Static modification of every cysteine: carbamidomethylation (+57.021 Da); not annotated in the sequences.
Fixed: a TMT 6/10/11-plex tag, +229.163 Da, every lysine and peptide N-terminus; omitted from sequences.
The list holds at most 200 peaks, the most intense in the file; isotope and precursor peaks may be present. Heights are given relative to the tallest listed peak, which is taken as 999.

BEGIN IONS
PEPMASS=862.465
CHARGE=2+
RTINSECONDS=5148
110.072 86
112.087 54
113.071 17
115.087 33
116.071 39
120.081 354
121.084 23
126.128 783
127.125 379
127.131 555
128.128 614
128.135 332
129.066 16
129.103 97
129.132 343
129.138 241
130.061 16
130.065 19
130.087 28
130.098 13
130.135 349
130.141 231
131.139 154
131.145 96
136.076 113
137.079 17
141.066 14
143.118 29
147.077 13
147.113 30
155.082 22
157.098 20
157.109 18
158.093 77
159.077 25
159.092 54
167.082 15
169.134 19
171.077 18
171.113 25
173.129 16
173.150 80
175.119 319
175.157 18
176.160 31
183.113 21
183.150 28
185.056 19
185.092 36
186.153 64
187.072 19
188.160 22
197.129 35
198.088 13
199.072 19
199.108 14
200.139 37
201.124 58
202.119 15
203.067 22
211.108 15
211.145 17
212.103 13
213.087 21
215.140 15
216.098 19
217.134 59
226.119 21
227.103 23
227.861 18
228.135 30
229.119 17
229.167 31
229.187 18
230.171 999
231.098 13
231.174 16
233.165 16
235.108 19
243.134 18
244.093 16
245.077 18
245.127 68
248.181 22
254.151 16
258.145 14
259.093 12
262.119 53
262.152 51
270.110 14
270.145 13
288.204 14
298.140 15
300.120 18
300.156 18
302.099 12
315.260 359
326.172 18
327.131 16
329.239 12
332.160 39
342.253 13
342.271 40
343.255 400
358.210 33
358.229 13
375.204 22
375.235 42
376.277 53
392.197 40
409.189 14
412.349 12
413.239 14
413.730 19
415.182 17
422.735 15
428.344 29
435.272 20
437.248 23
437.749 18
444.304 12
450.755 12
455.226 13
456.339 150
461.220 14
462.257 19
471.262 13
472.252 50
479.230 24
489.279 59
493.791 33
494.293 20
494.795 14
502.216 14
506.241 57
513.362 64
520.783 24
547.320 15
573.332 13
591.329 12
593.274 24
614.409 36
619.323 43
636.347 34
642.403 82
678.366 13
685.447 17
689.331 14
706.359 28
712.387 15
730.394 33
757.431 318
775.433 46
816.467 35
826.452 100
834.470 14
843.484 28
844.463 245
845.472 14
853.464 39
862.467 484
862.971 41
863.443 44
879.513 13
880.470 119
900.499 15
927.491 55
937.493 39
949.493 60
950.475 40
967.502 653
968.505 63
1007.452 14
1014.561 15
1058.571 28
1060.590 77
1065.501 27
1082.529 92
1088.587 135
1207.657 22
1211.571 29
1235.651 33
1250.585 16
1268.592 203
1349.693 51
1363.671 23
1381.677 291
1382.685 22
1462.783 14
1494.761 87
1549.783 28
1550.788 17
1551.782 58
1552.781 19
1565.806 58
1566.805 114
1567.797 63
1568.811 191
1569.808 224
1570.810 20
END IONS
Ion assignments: immonium R-NH3 112.087, immonium F 120.081, immonium F isotope 121.084, reporter ion 126.128, reporter ion 127.125, reporter ion 127.131, reporter ion 128.128, reporter ion 128.135, reporter ion 129.132, reporter ion 129.138, reporter ion 130.135, reporter ion 130.141, reporter ion 131.139, reporter ion 131.145, int LG-CO 143.118, int SP-CO 157.098, y1-H2O 157.109, y1-NH3 158.093, int GE-CO 159.077, int SP-H2O 167.082, int LG 171.113, int LS-CO 173.129, y1 175.119, int LS-H2O 183.113, int DS-H2O 185.056, int SP 185.092, int GE 187.072, int NL-CO 200.139, int LS 201.124, int DS 203.067, int NL 228.135, whole tag 230.171, whole tag isotope 231.174, int ED 245.077, y2-NH3 245.127, int FN 262.119, y2 262.152, int DSP 300.120, int LGE 300.156, int GED 302.099, a1 315.260, int SPF 332.160, b1 343.255, y3-NH3 358.210, int FNL 375.204, y3 375.235, int PFF 392.197, int FFN 409.189, int LGED 415.182, a2 428.344, b2 456.339, y4-NH3 472.252, int SPFF 479.230, y4 489.279, int PFFN 506.241, b3 513.362, a4 614.409, y5-NH3 619.323, y5 636.347, b4 642.403, int PFFNLS 706.359, b5 757.431, a6 816.467, b6-H2O 826.452, b6 844.463, b6 isotope 845.472, prec-H2O^2 853.464, prec^2 862.467, prec^2 isotope 862.971, y7 880.470, y8-H2O 949.493, y8-NH3 950.475, y8 967.502, y8 isotope 968.505, a8 1060.590, y9-NH3 1065.501, y9 1082.529, b8 1088.587, a9 1207.657, y10 1211.571, b9 1235.651, y11-H2O 1250.585, y11 1268.592, b10 1349.693, y12-H2O 1363.671, y12 1381.677, y12 isotope 1382.685, b11 1462.783
Call: ILGEDSPFFNLSR, 99%
Formula: C76[13C]4H123N18[15N]O23 | Explained intensity: 78% | Bond coverage: 11 of 12

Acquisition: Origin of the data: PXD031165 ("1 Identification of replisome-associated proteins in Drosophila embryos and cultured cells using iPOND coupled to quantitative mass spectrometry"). Sample organism: Drosophila melanogaster. Experimental condition: extract: iPOND streptavidin pull-down of EdU-labelled nascent chromatin; multiplexed conditions: EdU pulse and thymidine chase replicates. The proteins underwent trypsin digestion. Peptides were fragmented with HCD.